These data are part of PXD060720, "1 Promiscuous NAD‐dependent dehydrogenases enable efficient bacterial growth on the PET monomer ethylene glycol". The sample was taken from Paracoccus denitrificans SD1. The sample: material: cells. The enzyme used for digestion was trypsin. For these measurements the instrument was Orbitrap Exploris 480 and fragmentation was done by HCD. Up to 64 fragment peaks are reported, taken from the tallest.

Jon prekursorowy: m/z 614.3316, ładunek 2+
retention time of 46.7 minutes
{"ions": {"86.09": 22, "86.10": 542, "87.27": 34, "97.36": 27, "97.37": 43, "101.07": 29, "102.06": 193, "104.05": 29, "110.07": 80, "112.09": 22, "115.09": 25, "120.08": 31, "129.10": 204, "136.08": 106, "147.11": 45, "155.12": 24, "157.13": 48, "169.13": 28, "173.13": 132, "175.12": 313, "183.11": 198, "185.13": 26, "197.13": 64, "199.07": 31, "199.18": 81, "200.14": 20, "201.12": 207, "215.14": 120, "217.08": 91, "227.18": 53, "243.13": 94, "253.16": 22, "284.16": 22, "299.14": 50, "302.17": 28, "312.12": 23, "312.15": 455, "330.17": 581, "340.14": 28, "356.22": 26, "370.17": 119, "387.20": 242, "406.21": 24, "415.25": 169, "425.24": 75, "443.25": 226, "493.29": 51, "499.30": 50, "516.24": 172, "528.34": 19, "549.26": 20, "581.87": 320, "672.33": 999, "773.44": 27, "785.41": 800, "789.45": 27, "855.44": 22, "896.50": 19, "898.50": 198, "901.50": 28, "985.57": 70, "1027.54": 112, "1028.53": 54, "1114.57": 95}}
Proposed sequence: LSEIIGVEPDR
Posterior probability: 0.99
Alternative assignments: -
Monoisotopic mass: 1226.6507 Da | Precursor error: -1.6 ppm | Cleavages seen: 8 of 10 | Protein match: Bifunctional enzyme IspD/IspF (ispDF, A1B890) | Observed mass: 1226.649 Da | Residues the ladder does not order: G6-V7, P9-D10
Peak assignments: {"y1": 175.12, "y3": 387.20, "y4": 516.24, "y6": 672.33, "y7": 785.41, "y8": 898.50, "y9": 1027.54, "y10": 1114.57, "b2": 201.12, "b3": 330.17, "b4": 443.25, "y3-NH3": 370.17, "b2-H2O": 183.11, "b3-H2O": 312.15, "b4-H2O": 425.24, "a2": 173.13, "a3": 302.17, "a4": 415.25, "internal SE-H2O": 199.07, "internal II-CO": 199.18, "internal EI-CO": 215.14, "internal SE": 217.08, "internal II": 227.18, "internal EI": 243.13, "internal EII": 356.22, "Imm-L/I": 86.10, "Imm-E": 102.06, "Imm-R-NH3": 112.09}